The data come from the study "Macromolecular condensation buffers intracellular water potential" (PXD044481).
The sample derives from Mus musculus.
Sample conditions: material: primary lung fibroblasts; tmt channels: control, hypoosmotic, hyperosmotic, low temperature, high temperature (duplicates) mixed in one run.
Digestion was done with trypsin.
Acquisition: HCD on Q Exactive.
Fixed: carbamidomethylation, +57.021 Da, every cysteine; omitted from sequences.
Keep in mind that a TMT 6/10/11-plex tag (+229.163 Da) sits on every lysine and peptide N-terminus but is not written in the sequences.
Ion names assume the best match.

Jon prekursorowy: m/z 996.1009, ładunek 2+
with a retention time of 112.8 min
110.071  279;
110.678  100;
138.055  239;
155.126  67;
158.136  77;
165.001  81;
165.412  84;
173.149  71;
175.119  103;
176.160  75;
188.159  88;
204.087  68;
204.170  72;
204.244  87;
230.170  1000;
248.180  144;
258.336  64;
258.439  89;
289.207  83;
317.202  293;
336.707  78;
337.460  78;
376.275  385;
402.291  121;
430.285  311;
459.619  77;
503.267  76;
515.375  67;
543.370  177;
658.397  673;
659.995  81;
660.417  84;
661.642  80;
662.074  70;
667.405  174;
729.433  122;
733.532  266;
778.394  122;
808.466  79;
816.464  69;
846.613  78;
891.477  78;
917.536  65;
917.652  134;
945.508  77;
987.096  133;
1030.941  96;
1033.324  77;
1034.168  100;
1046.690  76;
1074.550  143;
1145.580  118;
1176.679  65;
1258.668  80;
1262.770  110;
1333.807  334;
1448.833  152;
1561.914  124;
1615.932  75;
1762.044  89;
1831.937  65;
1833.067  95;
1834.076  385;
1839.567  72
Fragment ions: 376.275 -> y(1), 733.532 -> y(2), 846.613 -> y(3), 917.652 -> y(4), 1046.690 -> y(5), 1262.770 -> y(7), 1333.807 -> y(8), 667.405 -> y(8)++, 1448.833 -> y(9), 1561.914 -> y(10), 317.202 -> b(1), 430.285 -> b(2), 543.370 -> b(3), 658.397 -> b(4), 729.433 -> b(5), 816.464 -> b(6), 945.508 -> b(7), 1074.550 -> b(8), 1145.580 -> b(9), 1258.668 -> b(10), 1615.932 -> b(11), 808.466 -> b(11)++, 289.207 -> a(1), 402.291 -> a(2), 515.375 -> a(3), 987.096 -> precursor-H2O++, 230.170 -> intact tag
Putative IDs: {"SLLDASEEAIKK": "99%"}
Formula: C80[13C]12H158N17[15N]3O27
Calculated monoisotopic mass: 1990.1919 Da
Error: -2.3 ppm
Share of listed intensity explained: 59%
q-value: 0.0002
Organism: Mus musculus
Observed mass: 1990.187 Da
Residues whose order the peaks leave open: none